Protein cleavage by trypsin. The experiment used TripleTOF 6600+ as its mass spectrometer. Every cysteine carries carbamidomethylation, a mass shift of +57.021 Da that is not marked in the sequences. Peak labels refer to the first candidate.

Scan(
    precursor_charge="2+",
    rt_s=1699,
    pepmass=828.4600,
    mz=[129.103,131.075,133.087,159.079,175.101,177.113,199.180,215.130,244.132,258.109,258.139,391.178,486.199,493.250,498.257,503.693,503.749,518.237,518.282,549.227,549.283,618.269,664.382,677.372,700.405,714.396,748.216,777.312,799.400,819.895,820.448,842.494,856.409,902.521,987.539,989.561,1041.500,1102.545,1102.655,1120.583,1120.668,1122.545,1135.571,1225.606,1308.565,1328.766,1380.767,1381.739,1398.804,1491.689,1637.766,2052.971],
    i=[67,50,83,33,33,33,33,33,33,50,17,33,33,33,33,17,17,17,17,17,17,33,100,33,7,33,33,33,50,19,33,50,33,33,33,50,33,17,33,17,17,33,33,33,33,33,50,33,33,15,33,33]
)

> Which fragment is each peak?
391.178 (y3) | 714.396 (y6) | 842.494 (y7) | 989.561 (y8) | 1102.655 (y9) | 664.382 (y11++) | 1398.804 (y12) | 1380.767 (b12) | 129.103 (y1-H2O)

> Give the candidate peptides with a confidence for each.
WAAPQLFKPIIDEK [0.99]

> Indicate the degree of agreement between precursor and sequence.
m/z (calc) = 828.4614; error = -1.7 ppm.

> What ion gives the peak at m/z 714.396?
Ion y6 is the peak at m/z 714.396: the last 6 residues (PIIDEK), charge 1+.